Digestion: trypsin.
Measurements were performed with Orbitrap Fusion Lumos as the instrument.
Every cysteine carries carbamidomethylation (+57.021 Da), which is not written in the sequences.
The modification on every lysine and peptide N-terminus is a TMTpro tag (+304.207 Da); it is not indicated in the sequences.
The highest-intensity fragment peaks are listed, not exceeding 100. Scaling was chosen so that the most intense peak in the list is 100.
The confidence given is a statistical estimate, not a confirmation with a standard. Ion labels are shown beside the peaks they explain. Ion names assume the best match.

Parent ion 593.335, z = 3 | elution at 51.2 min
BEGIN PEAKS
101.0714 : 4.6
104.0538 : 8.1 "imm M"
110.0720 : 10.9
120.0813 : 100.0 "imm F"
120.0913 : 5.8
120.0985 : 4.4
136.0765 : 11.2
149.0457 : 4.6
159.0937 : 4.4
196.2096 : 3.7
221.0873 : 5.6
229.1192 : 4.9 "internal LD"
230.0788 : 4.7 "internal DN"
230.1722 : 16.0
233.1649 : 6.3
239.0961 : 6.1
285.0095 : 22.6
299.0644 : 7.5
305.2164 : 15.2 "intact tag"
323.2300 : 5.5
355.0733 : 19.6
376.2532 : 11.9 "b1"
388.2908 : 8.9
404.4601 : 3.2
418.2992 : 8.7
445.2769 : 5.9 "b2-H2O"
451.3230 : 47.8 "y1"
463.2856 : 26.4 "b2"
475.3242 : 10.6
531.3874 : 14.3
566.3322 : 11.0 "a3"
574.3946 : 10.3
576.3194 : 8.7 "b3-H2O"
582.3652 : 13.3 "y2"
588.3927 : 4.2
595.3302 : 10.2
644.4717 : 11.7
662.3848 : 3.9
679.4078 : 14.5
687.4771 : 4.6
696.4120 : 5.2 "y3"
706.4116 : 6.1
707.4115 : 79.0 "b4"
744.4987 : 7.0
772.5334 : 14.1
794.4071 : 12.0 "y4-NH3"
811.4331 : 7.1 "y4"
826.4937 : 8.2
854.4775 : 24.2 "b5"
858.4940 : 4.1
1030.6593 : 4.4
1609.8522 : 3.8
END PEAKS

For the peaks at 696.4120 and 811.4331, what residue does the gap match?
With a residue mass of 115.0269, aspartate (D) matches the gap of 115.0211.

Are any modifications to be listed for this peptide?
No, none to report.

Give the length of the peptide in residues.
Length: 10 residues.

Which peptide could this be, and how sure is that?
{"ASMLFLDNMK": 0.99}